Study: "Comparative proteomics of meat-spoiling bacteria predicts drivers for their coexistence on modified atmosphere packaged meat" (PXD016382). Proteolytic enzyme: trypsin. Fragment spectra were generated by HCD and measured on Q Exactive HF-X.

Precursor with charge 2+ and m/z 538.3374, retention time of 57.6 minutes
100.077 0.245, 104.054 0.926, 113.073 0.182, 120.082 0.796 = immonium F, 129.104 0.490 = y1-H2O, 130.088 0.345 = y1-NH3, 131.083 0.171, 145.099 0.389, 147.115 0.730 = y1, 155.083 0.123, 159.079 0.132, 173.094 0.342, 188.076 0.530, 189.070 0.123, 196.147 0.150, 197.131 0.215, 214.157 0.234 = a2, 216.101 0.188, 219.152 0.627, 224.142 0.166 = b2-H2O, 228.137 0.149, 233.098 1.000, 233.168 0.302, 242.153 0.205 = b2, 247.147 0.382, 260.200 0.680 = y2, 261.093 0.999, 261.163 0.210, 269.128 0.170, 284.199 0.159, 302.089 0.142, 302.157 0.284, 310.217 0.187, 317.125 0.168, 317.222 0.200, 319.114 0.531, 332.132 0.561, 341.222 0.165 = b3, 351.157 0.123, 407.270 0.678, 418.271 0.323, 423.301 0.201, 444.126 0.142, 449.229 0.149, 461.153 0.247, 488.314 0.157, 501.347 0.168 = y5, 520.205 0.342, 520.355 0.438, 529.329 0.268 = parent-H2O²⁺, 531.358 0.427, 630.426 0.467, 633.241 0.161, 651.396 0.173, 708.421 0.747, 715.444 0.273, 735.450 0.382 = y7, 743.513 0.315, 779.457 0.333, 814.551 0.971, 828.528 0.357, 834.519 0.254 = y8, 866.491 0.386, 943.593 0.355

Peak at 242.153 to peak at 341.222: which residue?
The difference is 99.069, which corresponds to valine (V), residue mass 99.068.

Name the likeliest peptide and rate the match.
QLVSFGALLK
Posterior probability: 0.99

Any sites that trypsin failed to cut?
No, none.

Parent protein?
Cytochrome ubiquinol oxidase subunit I (KII88_06985, A0AB35G0G5, Leuconostoc gelidum), residues 170 to 179.